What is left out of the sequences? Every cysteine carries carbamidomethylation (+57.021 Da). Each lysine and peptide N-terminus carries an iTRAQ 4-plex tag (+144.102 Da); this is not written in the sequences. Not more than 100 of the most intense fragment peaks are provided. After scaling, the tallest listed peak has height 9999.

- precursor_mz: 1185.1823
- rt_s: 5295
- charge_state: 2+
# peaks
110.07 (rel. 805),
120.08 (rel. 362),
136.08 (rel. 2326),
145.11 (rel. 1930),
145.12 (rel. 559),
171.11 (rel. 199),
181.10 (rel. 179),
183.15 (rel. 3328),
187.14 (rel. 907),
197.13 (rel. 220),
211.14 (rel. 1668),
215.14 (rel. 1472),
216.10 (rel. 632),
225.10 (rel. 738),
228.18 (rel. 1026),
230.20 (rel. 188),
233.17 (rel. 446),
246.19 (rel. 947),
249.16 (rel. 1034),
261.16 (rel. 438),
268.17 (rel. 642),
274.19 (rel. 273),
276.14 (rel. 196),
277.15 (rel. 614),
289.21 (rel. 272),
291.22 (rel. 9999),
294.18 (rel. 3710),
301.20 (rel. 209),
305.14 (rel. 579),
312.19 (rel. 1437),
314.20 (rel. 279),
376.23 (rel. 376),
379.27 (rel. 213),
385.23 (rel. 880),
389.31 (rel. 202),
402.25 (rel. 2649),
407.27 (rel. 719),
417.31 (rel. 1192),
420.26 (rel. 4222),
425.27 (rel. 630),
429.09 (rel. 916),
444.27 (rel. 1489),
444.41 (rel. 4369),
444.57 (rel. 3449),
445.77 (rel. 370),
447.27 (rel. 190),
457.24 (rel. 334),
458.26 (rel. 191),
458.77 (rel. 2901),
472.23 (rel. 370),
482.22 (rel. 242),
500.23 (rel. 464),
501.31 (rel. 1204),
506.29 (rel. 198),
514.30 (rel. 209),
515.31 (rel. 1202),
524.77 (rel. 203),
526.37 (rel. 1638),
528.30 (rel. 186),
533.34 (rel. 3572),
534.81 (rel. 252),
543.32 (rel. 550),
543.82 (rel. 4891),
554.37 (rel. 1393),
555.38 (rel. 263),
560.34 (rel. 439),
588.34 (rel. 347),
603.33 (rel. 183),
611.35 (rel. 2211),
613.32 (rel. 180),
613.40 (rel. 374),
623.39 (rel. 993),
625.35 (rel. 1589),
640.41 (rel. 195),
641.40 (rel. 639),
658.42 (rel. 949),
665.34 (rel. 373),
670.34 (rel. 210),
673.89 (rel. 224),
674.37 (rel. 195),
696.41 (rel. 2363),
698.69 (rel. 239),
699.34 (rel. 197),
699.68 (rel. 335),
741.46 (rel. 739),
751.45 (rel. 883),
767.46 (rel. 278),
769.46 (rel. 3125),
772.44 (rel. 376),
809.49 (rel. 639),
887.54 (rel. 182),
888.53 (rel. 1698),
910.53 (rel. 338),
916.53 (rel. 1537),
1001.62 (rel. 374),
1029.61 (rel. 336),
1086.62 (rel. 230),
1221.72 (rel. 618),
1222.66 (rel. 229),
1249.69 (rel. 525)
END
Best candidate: KHSQFIGYPITLYLEK [50%]; or KHSQFLGYPITLYLEK [50%]
Measured neutral mass: 2368.350 Da
Labelled peaks (first sequence): {"110.07": "immonium H", "120.08": "immonium F", "136.08": "immonium Y", "171.11": "internal-IG", "183.15": "internal-PI-28", "187.14": "internal-IT-28", "197.13": "internal-IT-18", "211.14": "internal-PI", "215.14": "internal-IT", "216.10": "internal-SQ", "225.10": "internal-HS", "233.17": "internal-FI-28", "249.16": "internal-LY-28", "261.16": "internal-FI", "274.19": "y_1-17", "276.14": "internal-QF", "277.15": "internal-LY", "291.22": "y_1", "294.18": "internal-PIT-18", "312.19": "internal-PIT", "389.31": "a_1", "402.25": "y_2-18", "417.31": "b_1", "420.26": "y_2", "425.27": "internal-PITL", "500.23": "internal-HSQF", "526.37": "a_2", "533.34": "y_3", "554.37": "b_2", "588.34": "internal-PITLY", "613.40": "a_3", "623.39": "b_3-18", "625.35": "b_8^2", "641.40": "b_3", "696.41": "y_4", "741.46": "a_4", "751.45": "b_4-18", "769.46": "b_4", "772.44": "b_11-17^2", "809.49": "y_5", "888.53": "a_5", "910.53": "y_6", "916.53": "b_5", "1001.62": "a_6", "1029.61": "b_6", "1086.62": "b_7", "1249.69": "b_8"}

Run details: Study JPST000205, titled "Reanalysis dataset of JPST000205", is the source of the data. The sample analysed here came from Homo sapiens. Sample details: strain: HCT116; material: cells; health: colorectal cancer; itraq mix: metastatic clone (116, 117) vs non-metastatic parent clone (114, 115). Proteolysis: trypsin. Measured on LTQ Orbitrap Velos.